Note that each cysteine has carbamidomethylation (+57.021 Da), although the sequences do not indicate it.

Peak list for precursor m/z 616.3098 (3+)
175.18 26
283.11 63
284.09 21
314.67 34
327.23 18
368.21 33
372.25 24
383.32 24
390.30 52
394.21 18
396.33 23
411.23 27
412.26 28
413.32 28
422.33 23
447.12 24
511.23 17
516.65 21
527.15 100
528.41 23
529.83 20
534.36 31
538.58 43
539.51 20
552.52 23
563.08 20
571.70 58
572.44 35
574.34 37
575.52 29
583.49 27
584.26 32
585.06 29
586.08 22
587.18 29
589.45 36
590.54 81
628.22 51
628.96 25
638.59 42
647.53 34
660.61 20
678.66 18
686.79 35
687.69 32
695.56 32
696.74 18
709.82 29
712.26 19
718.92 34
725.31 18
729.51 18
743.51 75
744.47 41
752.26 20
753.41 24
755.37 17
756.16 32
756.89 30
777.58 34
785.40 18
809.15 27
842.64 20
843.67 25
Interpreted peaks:
175.18 → y1 +R
390.30 → y3 +SK
628.22 → y5 +TH
743.51 → y6 +D
583.49 → y10^2+
695.56 → y12^2+ +D[Cation:Na]S
752.26 → y13^2+ +L
809.15 → y14^2+ +N
729.51 → b13^2+
725.31 → y6-H2O
372.25 → y3-H2O or y6^2+
527.15 → y4 or y9^2+
744.47 → y6 M+1
Candidate: ETNLDSLPLVDTHSKR plus a sodium ion in place of a proton (+21.982 Da), site not determined [strong, 90%]
Neutral mass: 1845.908 Da

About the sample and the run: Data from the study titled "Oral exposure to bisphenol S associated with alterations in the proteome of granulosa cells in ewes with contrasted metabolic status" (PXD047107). Taxon: Ovis aries. Sample details: strain: Ile-de-France; material: granulosa cells from preovulatory follicles; fraction: gel band 2. Enzyme: trypsin. MS used: LTQ Orbitrap Velos. Fragments were measured at unit resolution, so match them within 0.5 m/z.